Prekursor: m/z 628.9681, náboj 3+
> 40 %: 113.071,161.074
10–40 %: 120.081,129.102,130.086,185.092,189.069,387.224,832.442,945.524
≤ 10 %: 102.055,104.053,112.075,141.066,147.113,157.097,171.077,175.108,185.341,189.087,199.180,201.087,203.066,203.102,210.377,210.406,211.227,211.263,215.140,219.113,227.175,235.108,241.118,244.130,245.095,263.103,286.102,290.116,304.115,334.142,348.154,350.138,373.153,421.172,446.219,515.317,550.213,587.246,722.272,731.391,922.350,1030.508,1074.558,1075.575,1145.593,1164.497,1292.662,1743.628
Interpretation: GMTTSDFAEITTDKPE(+14.02)K [fairly confident]
Modified residues: methylation on E16 | Monoisotopic mass: 1883.8823 Da | Error: +0.1 ppm | Backbone bonds with an ion: 11 of 16 | Organism: Bacillus subtilis
Labelled peaks:
m/z 147.11: y1
m/z 387.22: y3
m/z 515.32: y4
m/z 731.39: y6
m/z 832.44: y7
m/z 945.52: y8
m/z 1074.56: y9
m/z 1145.59: y10
m/z 1292.66: y11
m/z 189.07: b2
m/z 290.12: b3
m/z 129.10: y1-H2O
m/z 130.09: y1-NH3
m/z 373.15: b4-H2O
m/z 722.27: b7-H2O
m/z 922.35: b9-H2O
m/z 161.07: a2
m/z 171.08: TS-H2O internal
m/z 175.11: TT-CO internal
m/z 185.09: TT-H2O internal
m/z 189.09: TS internal
m/z 201.09: AE internal
m/z 203.07: SD internal
m/z 203.10: TT internal
m/z 215.14: IT internal
m/z 219.11: FA internal
m/z 235.11: DF-CO internal
m/z 241.12: PE(+14.02) internal
m/z 244.13: DK internal
m/z 263.10: DF internal
m/z 286.10: TSD-H2O internal
m/z 304.12: TSD internal
m/z 334.14: MTT internal
m/z 348.15: FAE internal
m/z 421.17: MTTS internal
m/z 102.06: imm. E
m/z 104.05: imm. M
m/z 120.08: imm. F

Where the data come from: Derived from Bacillus subtilis subsp. subtilis str. 168. Conditions of this sample: strain: 168. The digest was prepared with trypsin. Data acquired on Q Exactive.